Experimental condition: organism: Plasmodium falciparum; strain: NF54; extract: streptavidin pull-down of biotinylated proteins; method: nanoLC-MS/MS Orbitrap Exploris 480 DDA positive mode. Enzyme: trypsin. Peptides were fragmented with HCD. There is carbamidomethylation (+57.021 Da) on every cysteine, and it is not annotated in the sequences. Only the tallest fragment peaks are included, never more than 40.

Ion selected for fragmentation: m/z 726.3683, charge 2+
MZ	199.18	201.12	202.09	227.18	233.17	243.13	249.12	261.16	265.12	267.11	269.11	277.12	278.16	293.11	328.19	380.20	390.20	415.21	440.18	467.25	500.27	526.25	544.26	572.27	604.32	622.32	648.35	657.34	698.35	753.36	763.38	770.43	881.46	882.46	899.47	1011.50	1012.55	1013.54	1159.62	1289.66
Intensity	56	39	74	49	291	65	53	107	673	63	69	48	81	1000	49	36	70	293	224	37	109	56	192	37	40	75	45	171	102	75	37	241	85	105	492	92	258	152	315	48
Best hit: YEFIELIEHMK (99%)
Modifications: none
Chemical formula: C68H102N14O19S
Precursor error: +3.7 ppm
Explained intensity: 81%
Cleavages seen: 8 of 10
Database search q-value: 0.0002
Observed mass: 1450.722 Da
Residues the ladder does not order: Y1-E2, M10-K11
Fragment annotation:
- 199.18: LI-CO internal
- 227.18: LI internal
- 233.17: FI-CO internal
- 243.13: IE internal
- 249.12: EF-CO internal
- 261.16: FI internal
- 265.12: a(2)
- 267.11: EH internal
- 269.11: HM internal
- 277.12: EF internal
- 278.16: y(2)
- 293.11: b(2)
- 390.20: EFI internal
- 415.21: y(3)
- 440.18: b(3)
- 526.25: y(4)-H2O
- 544.26: y(4)
- 657.34: y(5)
- 770.43: y(6)
- 881.46: y(7)-H2O
- 899.47: y(7)
- 1012.55: y(8)
- 1159.62: y(9)